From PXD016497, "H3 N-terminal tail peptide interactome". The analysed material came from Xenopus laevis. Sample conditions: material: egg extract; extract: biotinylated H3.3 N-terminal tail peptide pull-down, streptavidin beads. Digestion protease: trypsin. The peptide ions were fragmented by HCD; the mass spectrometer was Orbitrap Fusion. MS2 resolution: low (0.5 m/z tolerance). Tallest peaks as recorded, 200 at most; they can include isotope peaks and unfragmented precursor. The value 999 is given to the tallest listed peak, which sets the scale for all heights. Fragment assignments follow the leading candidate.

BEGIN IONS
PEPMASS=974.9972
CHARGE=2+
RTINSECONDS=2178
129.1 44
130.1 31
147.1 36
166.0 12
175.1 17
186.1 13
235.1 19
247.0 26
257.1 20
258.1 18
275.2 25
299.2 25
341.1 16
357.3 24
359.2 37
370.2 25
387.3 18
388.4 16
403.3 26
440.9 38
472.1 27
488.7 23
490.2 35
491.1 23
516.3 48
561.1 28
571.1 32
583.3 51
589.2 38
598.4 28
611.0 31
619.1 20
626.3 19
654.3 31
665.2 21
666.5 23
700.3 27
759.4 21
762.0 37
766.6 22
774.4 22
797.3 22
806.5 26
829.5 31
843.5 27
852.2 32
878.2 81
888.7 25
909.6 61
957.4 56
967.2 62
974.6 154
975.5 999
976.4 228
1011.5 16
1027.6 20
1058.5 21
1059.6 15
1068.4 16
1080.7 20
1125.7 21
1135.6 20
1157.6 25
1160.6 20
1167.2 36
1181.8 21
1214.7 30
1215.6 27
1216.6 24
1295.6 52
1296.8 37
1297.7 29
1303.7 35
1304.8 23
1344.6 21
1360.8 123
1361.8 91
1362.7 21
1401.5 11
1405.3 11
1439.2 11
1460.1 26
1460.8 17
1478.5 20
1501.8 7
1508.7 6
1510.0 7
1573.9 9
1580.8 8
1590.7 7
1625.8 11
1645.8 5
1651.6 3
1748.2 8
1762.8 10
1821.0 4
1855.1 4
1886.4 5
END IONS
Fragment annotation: 129.1 is y1-H2O | 147.1 is y1 | 247.0 is b2 | 275.2 is y2 | 403.3 is y3 | 472.1 is b4-H2O | 490.2 is b4 | 516.3 is y4 | 589.2 is b5 | 774.4 is y6 | 852.2 is y15^2 | 909.6 is y16^2 | 957.4 is b9-H2O | 1058.5 is b10-H2O | 1059.6 is b10-H2O M+1 | 1157.6 is b11-H2O | 1303.7 is y11 | 1304.8 is y11 M+1 | 1360.8 is y12 | 1361.8 is y12 M+1 | 1573.9 is y14
Top candidate: MDENVGSLETVEELKKK [0.99]
PTMs: none; Monoisotopic mass: 1947.9823 Da; Share of listed intensity explained: 21%; Bonds covered: 11 of 16; Order not shown by the fragments: S7-V11